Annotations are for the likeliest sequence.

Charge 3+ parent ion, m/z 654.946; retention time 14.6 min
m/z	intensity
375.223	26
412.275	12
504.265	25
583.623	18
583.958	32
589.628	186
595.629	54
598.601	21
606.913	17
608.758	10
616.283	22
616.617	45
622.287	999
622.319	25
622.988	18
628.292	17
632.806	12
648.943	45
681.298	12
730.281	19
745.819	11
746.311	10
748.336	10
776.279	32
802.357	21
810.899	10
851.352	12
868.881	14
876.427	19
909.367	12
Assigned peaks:
- precursor-H3PO4+++, 622.29
- precursor-H2O+++, 648.94
- y12++, 776.28
- y3, 375.22
- y4, 504.27
- b13-H3PO4++, 802.36
- y7, 876.43
- b11++, 730.28
- b11-H3PO4++, 681.30
- b13++, 851.35
- b3, 412.28
- b12-H3PO4++, 745.82
- y6, 748.34
Match: VRRPS(+79.97)ES(+79.97)DKEDELDK
Match probability: 90%
Mods: phosphorylation on S5 and phosphorylation on S7; Monoisotopic mass: 1961.8133 Da; Intensity explained: 70%; Cleavages seen: 6 of 14; Source protein: A-kinase anchor protein 12 (AKAP12, Q02952); Observed mass: 1961.816 Da

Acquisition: The analysed material came from Homo sapiens. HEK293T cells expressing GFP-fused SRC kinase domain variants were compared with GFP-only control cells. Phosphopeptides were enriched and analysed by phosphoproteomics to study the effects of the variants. Experimental condition: strain: HEK293T; material: cell lysate; extract: TiO2 phosphopeptide enrichment. For digestion, trypsin was used.